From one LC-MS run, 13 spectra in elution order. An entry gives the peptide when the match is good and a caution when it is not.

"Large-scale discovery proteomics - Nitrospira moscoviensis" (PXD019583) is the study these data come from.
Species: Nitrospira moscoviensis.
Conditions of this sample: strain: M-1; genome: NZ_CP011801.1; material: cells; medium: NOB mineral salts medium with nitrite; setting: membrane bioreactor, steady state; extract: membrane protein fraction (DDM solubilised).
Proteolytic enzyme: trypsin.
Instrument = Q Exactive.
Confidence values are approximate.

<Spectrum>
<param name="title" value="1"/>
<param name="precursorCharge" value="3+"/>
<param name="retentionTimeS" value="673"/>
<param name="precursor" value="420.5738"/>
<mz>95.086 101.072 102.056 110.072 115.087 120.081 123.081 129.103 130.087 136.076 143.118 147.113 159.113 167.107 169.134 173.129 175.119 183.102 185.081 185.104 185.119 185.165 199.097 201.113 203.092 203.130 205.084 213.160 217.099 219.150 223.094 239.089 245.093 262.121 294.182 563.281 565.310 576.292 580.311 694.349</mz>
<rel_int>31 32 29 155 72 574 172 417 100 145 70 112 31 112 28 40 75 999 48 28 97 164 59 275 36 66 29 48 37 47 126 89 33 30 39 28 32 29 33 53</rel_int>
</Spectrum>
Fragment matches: 147.113: y1, 213.160: b2, 129.103: y1-H2O, 130.087: y1-NH3, 565.310: y11-NH3^2, 185.165: a2, 102.056: E immonium
Sequence: LVAAGKEPM(ox)LSK - weak, 60%
Measured neutral mass: 1258.700 Da

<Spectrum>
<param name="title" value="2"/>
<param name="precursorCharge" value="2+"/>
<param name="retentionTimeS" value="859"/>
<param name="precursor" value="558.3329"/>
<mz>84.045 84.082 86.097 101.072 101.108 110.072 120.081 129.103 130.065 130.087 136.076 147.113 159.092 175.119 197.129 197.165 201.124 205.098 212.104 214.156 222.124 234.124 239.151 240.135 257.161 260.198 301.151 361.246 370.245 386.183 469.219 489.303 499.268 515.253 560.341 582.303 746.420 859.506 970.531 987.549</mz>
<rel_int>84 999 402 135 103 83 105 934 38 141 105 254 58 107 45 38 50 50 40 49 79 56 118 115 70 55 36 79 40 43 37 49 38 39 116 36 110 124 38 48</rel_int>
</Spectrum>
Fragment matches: 147.113: y1, 260.198: y2, 361.246: y3, 489.303: y4, 560.341: y5, 746.420: y6, 859.506: y7, 257.161: b2, 370.245: b3, 129.103: y1-H2O, 130.087: y1-NH3, 970.531: y8-NH3, 239.151: b2-H2O, 240.135: b2-NH3, 101.108: a1, 301.151: internal-AQT, 386.183: internal-WAQ, 499.268: internal-QIWA, 84.045: Q-NH3 immonium, 84.082: K-NH3 immonium, 86.097: L/I immonium, 101.072: Q immonium, 159.092: W immonium
Sequence: KQIWAQTIK - very strong, 99%
Theoretical neutral mass: 1114.6499 Da
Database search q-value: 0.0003
Protein match: Lipoprotein (NITMOv2_4581, A0A0K2GJC6)
Measured neutral mass: 1114.651 Da

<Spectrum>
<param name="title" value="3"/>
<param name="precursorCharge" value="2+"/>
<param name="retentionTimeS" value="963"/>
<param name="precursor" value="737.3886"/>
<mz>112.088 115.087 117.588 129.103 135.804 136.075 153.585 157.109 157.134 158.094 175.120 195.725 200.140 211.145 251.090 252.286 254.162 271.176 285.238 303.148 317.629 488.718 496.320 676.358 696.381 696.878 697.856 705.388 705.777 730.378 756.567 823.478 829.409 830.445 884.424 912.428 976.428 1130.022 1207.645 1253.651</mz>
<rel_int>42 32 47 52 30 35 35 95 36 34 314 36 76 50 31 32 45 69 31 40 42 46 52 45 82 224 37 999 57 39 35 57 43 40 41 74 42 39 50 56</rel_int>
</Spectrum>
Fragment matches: 175.120: y1, 830.445: y7, 254.162: b2, 829.409: b8, 976.428: b9, 488.718: b9^2, 157.109: y1-H2O, 158.094: y1-NH3, 271.176: y2-NH3, 823.478: y8-CH4SO, 912.428: b9-CH4SO, 705.388: parent-CH4SO^2, 112.088: R-NH3 immonium
Sequence: RPGFEGGQM(ox)PLIR - strong, 90%
Theoretical neutral mass: 1472.7558 Da
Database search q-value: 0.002
Protein match: Large ribosomal subunit protein uL15 (rplO, A0A0K2G9M5)
Measured neutral mass: 1472.763 Da

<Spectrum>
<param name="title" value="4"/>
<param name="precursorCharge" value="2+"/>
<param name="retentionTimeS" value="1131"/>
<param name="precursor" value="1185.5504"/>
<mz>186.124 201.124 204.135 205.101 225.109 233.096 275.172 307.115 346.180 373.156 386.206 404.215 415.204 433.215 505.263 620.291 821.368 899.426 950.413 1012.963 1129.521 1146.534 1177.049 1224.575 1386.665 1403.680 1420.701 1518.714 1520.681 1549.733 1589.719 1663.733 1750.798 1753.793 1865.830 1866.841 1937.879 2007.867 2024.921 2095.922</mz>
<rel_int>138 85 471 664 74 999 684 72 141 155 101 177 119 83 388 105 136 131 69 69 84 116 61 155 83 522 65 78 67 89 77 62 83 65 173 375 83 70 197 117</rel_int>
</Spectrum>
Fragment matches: 204.135: y2, 275.172: y3, 404.215: y4, 505.263: y5, 620.291: y6, 821.368: y8, 950.413: y9, 1146.534: y11, 1403.680: y13, 1518.714: y14, 1589.719: y15, 1866.841: y18, 1937.879: y19, 2024.921: y20, 1012.963: y20^2, 233.096: b2, 346.180: b3, 433.215: b4, 1224.575: b12, 1420.701: b14, 1549.733: b15, 1750.798: b17, 1865.830: b18, 2095.922: b20, 186.124: y2-H2O, 386.206: y4-H2O, 1129.521: y11-NH3, 1386.665: y13-NH3, 2007.867: y20-NH3, 415.204: b4-H2O, 205.101: a2, 1177.049: parent-NH3^2, 201.124: internal-IS
Sequence: TMISAGGYADTRPVESNDTEAGK - very strong, 99%
Theoretical neutral mass: 2369.0805 Da
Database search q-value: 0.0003
Protein match: OmpA-like domain-containing protein (NITMOv2_2507, A0A0K2GD97)
Measured neutral mass: 2369.086 Da

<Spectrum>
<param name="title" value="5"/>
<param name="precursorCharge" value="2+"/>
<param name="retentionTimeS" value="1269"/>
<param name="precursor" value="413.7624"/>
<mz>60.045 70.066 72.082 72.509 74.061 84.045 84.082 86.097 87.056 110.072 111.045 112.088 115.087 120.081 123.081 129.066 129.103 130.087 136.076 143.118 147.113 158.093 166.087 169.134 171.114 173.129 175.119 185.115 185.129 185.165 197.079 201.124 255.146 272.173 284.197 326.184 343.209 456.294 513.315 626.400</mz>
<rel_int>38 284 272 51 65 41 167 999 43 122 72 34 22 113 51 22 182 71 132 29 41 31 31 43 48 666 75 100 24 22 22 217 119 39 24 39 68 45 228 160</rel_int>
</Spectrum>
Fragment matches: 175.119: y1, 272.173: y2, 343.209: y3, 456.294: y4, 513.315: y5, 626.400: y6, 201.124: b2, 158.093: y1-NH3, 255.146: y2-NH3, 326.184: y3-NH3, 60.045: a1, 173.129: a2, 143.118: internal-LG-CO, 171.114: internal-LG, 185.129: internal-LA, 284.197: internal-LLG, 70.066: P immonium, 86.097: L/I immonium, 112.088: R-NH3 immonium
Sequence: SLLGLAPR - very strong, 99%
Theoretical neutral mass: 825.5072 Da
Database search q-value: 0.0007
Protein match: P-type copper-exporting ATPase (actP, A0A0K2GE73)
Measured neutral mass: 825.510 Da

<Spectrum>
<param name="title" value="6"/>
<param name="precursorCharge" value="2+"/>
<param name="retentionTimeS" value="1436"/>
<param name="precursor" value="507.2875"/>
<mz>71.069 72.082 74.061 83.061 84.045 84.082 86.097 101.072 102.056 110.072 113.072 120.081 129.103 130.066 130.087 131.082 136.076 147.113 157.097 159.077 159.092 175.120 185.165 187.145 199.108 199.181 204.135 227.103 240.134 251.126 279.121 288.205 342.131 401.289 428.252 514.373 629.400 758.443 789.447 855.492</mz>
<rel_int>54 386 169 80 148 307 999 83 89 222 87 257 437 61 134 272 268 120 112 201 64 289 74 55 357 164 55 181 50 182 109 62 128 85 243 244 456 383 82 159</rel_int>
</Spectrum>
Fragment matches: 175.120: y1, 288.205: y2, 401.289: y3, 514.373: y4, 629.400: y5, 758.443: y6, 855.492: y7, 428.252: y7^2, 159.077: b2, 131.082: a2, 199.108: internal-PE-CO, 227.103: internal-PE, 342.131: internal-PED, 84.045: E-H2O immonium, 86.097: L/I immonium, 102.056: E immonium
Sequence: ASPEDLLIR - very strong, 99%
Theoretical neutral mass: 1012.5553 Da
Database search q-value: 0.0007
Protein match: Mannosylglycerate hydrolase MGH1-like glycoside hydrolase domain-containing protein (NITMOv2_0996, A0A0K2G902)
Measured neutral mass: 1012.560 Da

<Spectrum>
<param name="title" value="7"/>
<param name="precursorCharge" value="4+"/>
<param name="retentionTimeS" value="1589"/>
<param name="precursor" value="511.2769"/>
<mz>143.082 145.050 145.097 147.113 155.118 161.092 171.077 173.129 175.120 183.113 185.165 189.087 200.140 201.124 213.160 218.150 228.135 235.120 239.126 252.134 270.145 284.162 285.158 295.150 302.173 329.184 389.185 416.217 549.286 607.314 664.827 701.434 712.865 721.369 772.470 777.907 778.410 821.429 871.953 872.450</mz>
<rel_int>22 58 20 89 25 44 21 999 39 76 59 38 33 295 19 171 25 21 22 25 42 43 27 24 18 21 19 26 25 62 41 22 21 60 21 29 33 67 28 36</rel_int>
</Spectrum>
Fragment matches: 147.113: y1, 218.150: y2, 549.286: y5, 607.314: y10^2, 664.827: y11^2, 721.369: y12^2, 777.907: y13^2, 821.429: y14^2, 871.953: y15^2, 201.124: b2, 200.140: y2-H2O, 329.184: y3-H2O, 183.113: b2-H2O, 173.129: a2, 161.092: internal-TS-CO, 171.077: internal-TS-H2O, 185.165: internal-LV-CO, 189.087: internal-TS, 213.160: internal-LV, 284.162: internal-TSL-H2O, 302.173: internal-TSL, 778.410: y13^2 13C, 872.450: y15^2 13C
Sequence: SLVTSLLDHERIETTEAK - very strong, 99%
Theoretical neutral mass: 2041.0691 Da
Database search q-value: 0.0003
Protein match: Large ribosomal subunit protein bL17 (rplQ, A0A0K2GAN0)
Measured neutral mass: 2041.078 Da

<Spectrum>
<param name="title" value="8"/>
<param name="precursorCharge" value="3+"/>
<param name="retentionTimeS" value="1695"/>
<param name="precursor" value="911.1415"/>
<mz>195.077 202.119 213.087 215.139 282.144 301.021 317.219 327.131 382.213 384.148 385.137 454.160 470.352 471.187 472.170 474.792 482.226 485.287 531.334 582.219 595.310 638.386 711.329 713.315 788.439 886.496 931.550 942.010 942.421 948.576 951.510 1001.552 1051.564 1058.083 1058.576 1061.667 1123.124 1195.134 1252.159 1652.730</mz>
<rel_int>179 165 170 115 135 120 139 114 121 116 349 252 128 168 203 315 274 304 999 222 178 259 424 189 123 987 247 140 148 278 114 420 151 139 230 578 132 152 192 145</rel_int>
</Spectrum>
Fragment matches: 485.287: y5, 948.576: y9, 474.792: y9^2, 1061.667: y10, 531.334: y10^2, 638.386: y12^2, 788.439: y15^2, 886.496: y17^2, 1001.552: y19^2, 1058.083: y20^2, 931.550: y9-NH3, 942.010: y18-H2O^2, 213.087: b2-NH3, 327.131: b3-H2O, 384.148: b4-H2O, 385.137: b4-NH3, 471.187: b5-H2O, 472.170: b5-NH3, 713.315: b7-NH3, 942.421: b9-H2O, 1652.730: b16-H2O, 202.119: a2, 215.139: internal-LT, 382.213: internal-PVGQ, 1058.576: y20^2 13C
Sequence: QTDGSQLTEPVGQDVDLPPLRPVGGR - strong, 90%
Theoretical neutral mass: 2730.3937 Da
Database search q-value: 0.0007
Protein match: Lipoprotein (NITMOv2_0403, A0A0K2G7I6)
Measured neutral mass: 2730.403 Da

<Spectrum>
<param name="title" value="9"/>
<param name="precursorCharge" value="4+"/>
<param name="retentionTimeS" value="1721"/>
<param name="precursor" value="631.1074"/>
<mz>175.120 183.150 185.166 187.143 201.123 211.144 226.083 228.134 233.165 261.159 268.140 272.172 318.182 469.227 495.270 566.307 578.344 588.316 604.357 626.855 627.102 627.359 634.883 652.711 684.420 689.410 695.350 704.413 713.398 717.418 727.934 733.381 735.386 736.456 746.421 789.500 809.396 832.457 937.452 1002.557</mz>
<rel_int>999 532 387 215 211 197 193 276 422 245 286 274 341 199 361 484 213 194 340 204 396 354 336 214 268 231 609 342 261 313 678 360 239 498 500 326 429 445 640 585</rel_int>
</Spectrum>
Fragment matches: 175.120: y1, 704.413: y6, 736.456: y13^2, 652.711: y17^3, 268.140: b2, 495.270: b4, 566.307: b5, 695.350: b6, 809.396: b7, 937.452: b8, 469.227: b8^2, 578.344: y10-NH3^2, 634.883: y11-NH3^2, 684.420: y12-NH3^2, 727.934: y13-NH3^2, 626.855: parent-NH3^4, 201.123: internal-LS, 228.134: internal-VQ, 627.102: parent-NH3^4 13C
Sequence: (pyro)-QRVQAENQLSVLVGRRPFAITR - strong, 90%
Theoretical neutral mass: 2520.4037 Da
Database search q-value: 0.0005
Protein match: RND efflux system, outer membrane factor lipoprotein (ttgC, A0A0K2G6B8)
Measured neutral mass: 2520.400 Da

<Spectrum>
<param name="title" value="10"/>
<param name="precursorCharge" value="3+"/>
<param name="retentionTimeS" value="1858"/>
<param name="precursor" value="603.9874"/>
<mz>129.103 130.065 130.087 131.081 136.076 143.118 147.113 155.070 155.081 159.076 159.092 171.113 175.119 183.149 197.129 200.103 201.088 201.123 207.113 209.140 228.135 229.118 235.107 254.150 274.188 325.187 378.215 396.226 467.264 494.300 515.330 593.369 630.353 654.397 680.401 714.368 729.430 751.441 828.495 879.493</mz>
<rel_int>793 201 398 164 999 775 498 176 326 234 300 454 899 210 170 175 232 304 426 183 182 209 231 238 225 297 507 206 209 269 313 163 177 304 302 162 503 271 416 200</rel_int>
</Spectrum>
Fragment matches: 147.113: y1, 494.300: y4, 593.369: y5, 680.401: y6, 751.441: y7, 879.493: y9, 235.107: b2, 129.103: y1-H2O, 130.087: y1-NH3, 207.113: a2, 200.103: internal-GAA, 228.135: internal-GVA, 254.150: internal-PGV, 325.187: internal-PGVA, 396.226: internal-PGVAA, 467.264: internal-PGVAAA
Sequence: FSPGVAAAETGAASVSFIK - strong, 90%
Theoretical neutral mass: 1808.9309 Da
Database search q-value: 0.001
Protein match: 4-hydroxythreonine-4-phosphate dehydrogenase (pdxA, A0A0K2G7I5)
Measured neutral mass: 1808.940 Da

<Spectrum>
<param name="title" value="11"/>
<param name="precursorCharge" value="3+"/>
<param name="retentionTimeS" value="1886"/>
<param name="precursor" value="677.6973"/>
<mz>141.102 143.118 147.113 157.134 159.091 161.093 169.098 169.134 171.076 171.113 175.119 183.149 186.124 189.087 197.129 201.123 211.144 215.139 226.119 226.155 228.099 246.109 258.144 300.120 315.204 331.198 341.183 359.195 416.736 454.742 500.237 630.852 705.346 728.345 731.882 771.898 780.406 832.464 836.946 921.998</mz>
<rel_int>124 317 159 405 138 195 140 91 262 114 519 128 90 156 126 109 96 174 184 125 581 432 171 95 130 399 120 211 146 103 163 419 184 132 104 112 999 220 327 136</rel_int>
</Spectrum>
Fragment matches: 175.119: y1, 832.464: y7, 416.736: y7^2, 630.852: y11^2, 731.882: y13^2, 780.406: y14^2, 836.946: y15^2, 921.998: y17^2, 189.087: b2, 246.109: b3, 359.195: b4, 771.898: y14-NH3^2, 171.076: b2-H2O, 228.099: b3-H2O, 341.183: b4-H2O, 161.093: a2, 331.198: a4, 143.118: internal-GI-CO, 171.113: internal-GI, 183.149: internal-LP-CO, 201.123: internal-SL, 211.144: internal-LP, 258.144: internal-SGI, 300.120: internal-PSD, 500.237: internal-PSDSL
Sequence: TSGILPSDSLIDEIATSRR - strong, 90%
Theoretical neutral mass: 2030.0644 Da
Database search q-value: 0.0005
Protein match: Uncharacterized protein (NITMOv2_4574, A0A0K2GK18)
Measured neutral mass: 2030.070 Da

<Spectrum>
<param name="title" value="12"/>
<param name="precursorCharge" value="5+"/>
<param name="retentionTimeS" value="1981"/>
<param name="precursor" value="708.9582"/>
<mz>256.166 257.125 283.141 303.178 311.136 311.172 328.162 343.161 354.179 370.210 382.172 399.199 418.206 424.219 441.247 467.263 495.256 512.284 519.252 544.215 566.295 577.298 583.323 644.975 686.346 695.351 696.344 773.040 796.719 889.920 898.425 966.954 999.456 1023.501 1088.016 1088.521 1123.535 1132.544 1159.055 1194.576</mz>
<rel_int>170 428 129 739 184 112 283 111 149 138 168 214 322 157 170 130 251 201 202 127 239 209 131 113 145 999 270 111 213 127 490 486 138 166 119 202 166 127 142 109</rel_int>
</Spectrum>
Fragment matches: 303.178: y3, 418.206: y4, 519.252: y5, 1132.544: y11, 695.351: y13^2, 898.425: y17^2, 966.954: y18^2, 644.975: y18^3, 1023.501: y19^2, 1088.016: y20^2, 1123.535: y21^2, 1159.055: y22^2, 773.040: y22^3, 1194.576: y23^2, 796.719: y23^3, 257.125: b3, 328.162: b4, 399.199: b5, 512.284: b6, 583.323: b7, 686.346: y13-H2O^2, 889.920: y17-NH3^2, 311.136: b4-NH3, 382.172: b5-NH3, 495.256: b6-NH3, 566.295: b7-NH3, 256.166: internal-AAL, 343.161: internal-AAAE, 370.210: internal-NAAL, 1088.521: y20^2 13C
Sequence: AANAALALTEGGLAAAEIHGYADTRPVMANTTDAGR - strong, 90%
Theoretical neutral mass: 3539.7427 Da
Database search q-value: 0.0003
Protein match: Putative Outer membrane protein, OmpA/MotB family (NITMOv2_0198, A0A0K2G6R5)
Measured neutral mass: 3539.755 Da

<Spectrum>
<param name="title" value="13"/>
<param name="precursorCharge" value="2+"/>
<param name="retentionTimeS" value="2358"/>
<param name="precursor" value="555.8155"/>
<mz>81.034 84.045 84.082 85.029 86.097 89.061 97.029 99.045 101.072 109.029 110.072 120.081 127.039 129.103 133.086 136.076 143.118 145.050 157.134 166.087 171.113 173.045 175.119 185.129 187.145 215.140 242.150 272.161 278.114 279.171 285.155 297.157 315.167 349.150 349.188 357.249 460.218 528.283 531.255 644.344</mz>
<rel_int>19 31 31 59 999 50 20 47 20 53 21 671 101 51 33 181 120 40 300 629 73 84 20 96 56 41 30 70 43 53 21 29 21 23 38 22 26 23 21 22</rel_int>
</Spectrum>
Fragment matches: 166.087: y1, 279.171: y2, 185.129: b2, 644.344: b7-H2O, 157.134: a2, 143.118: internal-LG-CO, 171.113: internal-LG, 187.145: internal-TL-CO, 215.140: internal-TL, 272.161: internal-TLG, 278.114: internal-YGG, 315.167: internal-GGVT, 86.097: L/I immonium, 120.081: F immonium, 136.076: Y immonium
Sequence: AIYGGVTLGLF - strong, 90%
Theoretical neutral mass: 1109.6121 Da
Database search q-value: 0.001
Protein match: Putative TonB-dependent receptor (NITMOv2_0554, A0A0K2G7T3)
Measured neutral mass: 1109.616 Da